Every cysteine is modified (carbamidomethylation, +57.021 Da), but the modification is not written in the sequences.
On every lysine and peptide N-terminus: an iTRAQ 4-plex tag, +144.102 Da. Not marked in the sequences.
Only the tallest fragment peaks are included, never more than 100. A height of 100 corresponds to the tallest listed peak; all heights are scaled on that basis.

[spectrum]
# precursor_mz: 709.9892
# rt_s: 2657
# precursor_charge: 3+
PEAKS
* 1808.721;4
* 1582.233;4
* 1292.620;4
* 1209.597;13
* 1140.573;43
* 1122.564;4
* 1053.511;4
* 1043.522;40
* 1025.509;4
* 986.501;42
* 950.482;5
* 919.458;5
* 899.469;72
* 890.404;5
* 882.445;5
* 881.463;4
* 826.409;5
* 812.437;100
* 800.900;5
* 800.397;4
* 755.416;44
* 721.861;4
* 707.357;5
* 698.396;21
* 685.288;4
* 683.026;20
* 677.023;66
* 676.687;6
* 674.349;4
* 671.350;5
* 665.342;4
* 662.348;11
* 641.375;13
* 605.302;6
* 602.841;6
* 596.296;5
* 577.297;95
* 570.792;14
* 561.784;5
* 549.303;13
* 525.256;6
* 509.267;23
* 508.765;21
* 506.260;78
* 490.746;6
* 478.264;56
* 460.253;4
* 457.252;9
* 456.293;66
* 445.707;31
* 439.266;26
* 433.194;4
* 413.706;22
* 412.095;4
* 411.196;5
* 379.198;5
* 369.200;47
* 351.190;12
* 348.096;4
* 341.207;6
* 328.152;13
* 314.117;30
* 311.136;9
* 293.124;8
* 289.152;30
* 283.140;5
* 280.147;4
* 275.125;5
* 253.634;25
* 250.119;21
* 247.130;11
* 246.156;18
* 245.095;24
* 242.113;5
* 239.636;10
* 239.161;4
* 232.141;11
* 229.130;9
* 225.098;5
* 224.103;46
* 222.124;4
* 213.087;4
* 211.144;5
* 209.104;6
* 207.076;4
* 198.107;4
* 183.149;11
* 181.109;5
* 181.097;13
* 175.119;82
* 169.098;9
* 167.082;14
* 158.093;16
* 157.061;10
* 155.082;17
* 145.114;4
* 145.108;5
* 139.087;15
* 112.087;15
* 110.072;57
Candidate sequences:
1. SHHAPM[+15.9949]S[+79.9663]PGSSGGGGQPLAR - 99%
Calculated mass: 2126.9439 Da
Mass error: +0.9 ppm
Matched intensity: 74%
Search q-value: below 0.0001
Protein: AT-rich interactive domain-containing protein 1A (Arid1a, A2BH40)
Position in protein: 359-378
Observed mass: 2126.946 Da
Residues the ladder does not order: G15-Q16, P17-L18
Marked peaks:
imm. H 110.072
imm. R-NH3 112.087
intact tag 145.108
int(PG) 155.082
y(1)-NH3 158.093
int(AP) 169.098
y(1) 175.119
int(HA-CO) 181.109
int(PL-CO) 183.149
int(HA) 209.104
int(PL) 211.144
int(PGS-H2O) 224.103
y(2)-NH3 229.130
b(1) 232.141
int(PGS) 242.113
int(PM[+15.9949]) 245.095
y(2) 246.156
int(HH-CO) 247.130
b(3)++ 253.634
int(HH) 275.125
b(4)-H2O++ 280.147
int(GQP) 283.140
b(4)++ 289.152
a(2) 341.207
b(2)-H2O 351.190
b(2) 369.200
b(6)++ 411.196
int(PM[+15.9949]S[+79.9663]) 412.095
y(4)-NH3 439.266
b(7)-H3PO4++ 445.707
y(4) 456.293
a(3) 478.264
b(3) 506.260
a(4) 549.303
y(13)-H2O++ 561.784
y(13)++ 570.792
b(4) 577.297
y(14)-H3PO4++ 605.302
y(6) 641.375
b(5) 674.349
y(7) 698.396
y(8) 755.416
y(9) 812.437
y(10)-H2O 881.463
y(10)-NH3 882.445
b(7)-H3PO4 890.404
y(10) 899.469
y(11) 986.501
y(12)-H2O 1025.509
y(12) 1043.522
y(13)-H2O 1122.564
y(13) 1140.573
y(14)-H3PO4 1209.597

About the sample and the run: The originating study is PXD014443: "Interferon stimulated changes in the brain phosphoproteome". Sample: Mus musculus. Sample details: material: primary astrocytes; extract: singly phosphorylated peptides; fraction: 2. Digested with trypsin. Run on Q Exactive.